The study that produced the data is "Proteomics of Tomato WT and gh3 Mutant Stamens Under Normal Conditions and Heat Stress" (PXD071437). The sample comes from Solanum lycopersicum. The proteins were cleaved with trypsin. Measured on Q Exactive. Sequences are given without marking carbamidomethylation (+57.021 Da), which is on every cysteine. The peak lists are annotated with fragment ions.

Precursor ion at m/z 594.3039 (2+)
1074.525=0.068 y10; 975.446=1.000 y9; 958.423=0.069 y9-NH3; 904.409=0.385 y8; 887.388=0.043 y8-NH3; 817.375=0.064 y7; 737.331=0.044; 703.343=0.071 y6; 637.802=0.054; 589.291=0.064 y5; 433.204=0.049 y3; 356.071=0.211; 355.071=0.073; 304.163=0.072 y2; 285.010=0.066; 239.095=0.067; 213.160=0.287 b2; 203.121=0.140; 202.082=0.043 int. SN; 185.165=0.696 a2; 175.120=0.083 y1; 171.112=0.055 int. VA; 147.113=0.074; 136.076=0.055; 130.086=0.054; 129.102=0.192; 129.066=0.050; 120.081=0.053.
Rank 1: IVASNNGVEER
Confidence: secure, 99%
Mods: none; Chemical formula: C48H82N16O19; Calculated monoisotopic mass: 1186.5942 Da; Precursor error: -0.8 ppm; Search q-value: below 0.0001; Protein match: Membrane protein of ER body-like protein (LOC101245142, A0A3Q7FMX6); Organism: Solanum lycopersicum; Measured neutral mass: 1186.593 Da; Stretches of unproven order: G7-V8